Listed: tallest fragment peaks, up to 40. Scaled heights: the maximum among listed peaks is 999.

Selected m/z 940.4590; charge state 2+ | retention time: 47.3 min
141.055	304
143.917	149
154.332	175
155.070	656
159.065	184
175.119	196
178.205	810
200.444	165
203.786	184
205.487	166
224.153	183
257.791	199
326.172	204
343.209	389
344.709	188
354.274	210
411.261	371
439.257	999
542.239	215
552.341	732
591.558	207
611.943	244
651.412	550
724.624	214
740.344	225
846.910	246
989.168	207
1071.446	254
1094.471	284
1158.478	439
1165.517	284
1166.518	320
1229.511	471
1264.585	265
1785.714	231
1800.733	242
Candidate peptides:
  [-17.0265]-QLTLLVASEDSSYM[+15.9949]PAR: confident
Modifications: cyclisation to pyroglutamate on the N-terminus and oxidation on M14 | Elemental formula: C81H130N20O29S | Theoretical neutral mass: 1878.9033 Da | Precursor mass error: +0.1 ppm | Explained intensity: 50% | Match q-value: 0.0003 | Stretches of unproven order: Q1-T3, E9-S11, S12-M14, P15-A16
Fragment matches:
y1 175.119
b3 326.172
y3 343.209
a4 411.261
b4 439.257
b5 552.341
b6 651.412
y6 740.344
y9 1071.446
y10 1158.478
y11-CH4SO 1165.517
y11-CH4SO iso1 1166.518
y11 1229.511
y12-CH4SO 1264.585

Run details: The material is from Homo sapiens. The study asks how SETD5 drives stemness of colorectal cancer cells and whether it mediates OGT-catalyzed O-GlcNAcylation of RNA polymerase II. For mass spectrometry, Flag-tagged SETD5 was expressed in HEK293T cells together with OGT under OGA inhibitor (Thiamet-G) treatment, immunoprecipitated, and gel-digested to map its O-GlcNAcylation sites. Sample conditions: material: cells; genotype: overexpression of Flag-tagged SETD5 and OGT; treatment: Thiamet-G (OGA inhibitor); extract: anti-FLAG immunoprecipitation, SETD5 gel band in-gel tryptic digest. Cleavage enzyme: trypsin. Run on Orbitrap Fusion Lumos, fragmented with HCD.